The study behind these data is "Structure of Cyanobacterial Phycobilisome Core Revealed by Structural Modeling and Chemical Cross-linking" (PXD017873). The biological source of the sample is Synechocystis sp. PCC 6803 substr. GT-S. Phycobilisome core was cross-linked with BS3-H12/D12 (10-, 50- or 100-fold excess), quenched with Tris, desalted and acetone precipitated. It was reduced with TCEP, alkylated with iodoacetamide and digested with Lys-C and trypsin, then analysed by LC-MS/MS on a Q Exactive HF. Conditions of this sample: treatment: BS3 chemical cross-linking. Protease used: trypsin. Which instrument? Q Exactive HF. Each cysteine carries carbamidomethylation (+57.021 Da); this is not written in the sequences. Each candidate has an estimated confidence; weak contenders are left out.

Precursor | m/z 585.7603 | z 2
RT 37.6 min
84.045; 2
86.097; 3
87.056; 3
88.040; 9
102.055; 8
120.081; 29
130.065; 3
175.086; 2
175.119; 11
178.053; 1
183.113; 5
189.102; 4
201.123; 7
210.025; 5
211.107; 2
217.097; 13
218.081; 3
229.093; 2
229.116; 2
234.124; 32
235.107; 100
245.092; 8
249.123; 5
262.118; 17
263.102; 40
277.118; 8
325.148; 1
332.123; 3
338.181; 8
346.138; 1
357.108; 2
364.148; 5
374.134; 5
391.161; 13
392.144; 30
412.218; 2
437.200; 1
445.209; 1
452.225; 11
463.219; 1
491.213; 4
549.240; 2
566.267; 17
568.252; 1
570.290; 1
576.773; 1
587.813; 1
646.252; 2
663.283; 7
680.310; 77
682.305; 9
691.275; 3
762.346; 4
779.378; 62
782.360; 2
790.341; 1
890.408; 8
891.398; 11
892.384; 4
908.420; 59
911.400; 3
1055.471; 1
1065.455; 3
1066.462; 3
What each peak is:
- 175.119: y1
- 338.181: y2
- 452.225: y3
- 566.267: y4
- 680.310: y5
- 779.378: y6
- 908.420: y7
- 263.102: b2
- 392.144: b3
- 491.213: b4
- 549.240: y4-NH3
- 663.283: y5-NH3
- 762.346: y6-NH3
- 890.408: y7-H2O
- 891.398: y7-NH3
- 245.092: b2-H2O
- 374.134: b3-H2O
- 88.040: a1
- 235.107: a2
- 364.148: a3
- 463.219: a4
- 201.123: internal-EV-CO
- 211.107: internal-EV-H2O
- 229.093: internal-NN
- 229.116: internal-EV
- 249.123: internal-FE-CO
- 277.118: internal-FE
- 84.045: E-H2O immonium
- 87.056: N immonium
- 102.055: E immonium
- 120.081: F immonium
Shortlist:
1. N(deam)FEVNNNYR | confident, 99%
Error: -3.5 ppm
Matched intensity: 79%
From protein: Photosystem I-associated linker protein CpcL (cpcL, P74625)
Location: 96-104
Species: Synechocystis sp.
Neutral mass: 1169.506 Da